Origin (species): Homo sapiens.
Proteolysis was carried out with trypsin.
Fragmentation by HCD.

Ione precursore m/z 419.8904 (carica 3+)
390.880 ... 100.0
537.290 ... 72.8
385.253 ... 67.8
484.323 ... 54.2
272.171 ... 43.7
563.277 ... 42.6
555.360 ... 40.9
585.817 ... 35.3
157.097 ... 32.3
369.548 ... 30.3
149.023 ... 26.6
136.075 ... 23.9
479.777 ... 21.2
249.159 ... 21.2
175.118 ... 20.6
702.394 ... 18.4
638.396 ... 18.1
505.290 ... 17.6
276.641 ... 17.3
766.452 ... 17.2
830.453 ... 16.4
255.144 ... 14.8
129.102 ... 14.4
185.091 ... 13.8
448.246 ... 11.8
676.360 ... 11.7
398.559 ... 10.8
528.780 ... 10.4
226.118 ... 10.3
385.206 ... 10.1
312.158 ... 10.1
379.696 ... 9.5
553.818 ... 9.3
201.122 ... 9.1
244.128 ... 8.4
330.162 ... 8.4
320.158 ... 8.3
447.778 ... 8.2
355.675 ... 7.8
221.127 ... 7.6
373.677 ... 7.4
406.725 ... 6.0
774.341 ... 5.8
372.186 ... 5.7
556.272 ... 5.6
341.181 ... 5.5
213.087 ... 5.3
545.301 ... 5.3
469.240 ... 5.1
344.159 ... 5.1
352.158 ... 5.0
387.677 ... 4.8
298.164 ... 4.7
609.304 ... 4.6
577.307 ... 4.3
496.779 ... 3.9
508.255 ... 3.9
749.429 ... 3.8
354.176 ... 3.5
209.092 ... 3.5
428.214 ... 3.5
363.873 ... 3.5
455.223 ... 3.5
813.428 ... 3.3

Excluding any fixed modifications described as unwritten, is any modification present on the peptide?
Yes, it carries oxidation on M6.

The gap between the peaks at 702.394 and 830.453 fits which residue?
Gap of 128.059 observed, consistent with residue mass 128.059 for glutamine (Q).

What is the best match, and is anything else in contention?
SPDKQM[Oxidation]AVLPR
Confidence in the match: 99%
Other candidates: n/a

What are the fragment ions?
390.880	y10^3+
537.290	y9^2+
385.253	y3
484.323	y4
272.171	y2
555.360	y5
585.817	y10^2+
157.097	a2
479.777	y8^2+
175.118	y1
702.394	y6
638.396	y6-64
505.290	y9-64^2+
766.452	y7-64
830.453	y7
255.144	y2-17
185.091	b2
398.559	prec-64^3+
528.780	y9-17^2+
553.818	y10-64^2+
244.128	internal DK
447.778	y8-64^2+
774.341	b7
372.186	internal DKQ
556.272	b5
341.181	internal PDK
213.087	internal PD
469.240	internal PDKQ
352.158	b6^2+
387.677	b7^2+
577.307	y10-17^2+
428.214	b4
813.428	y7-17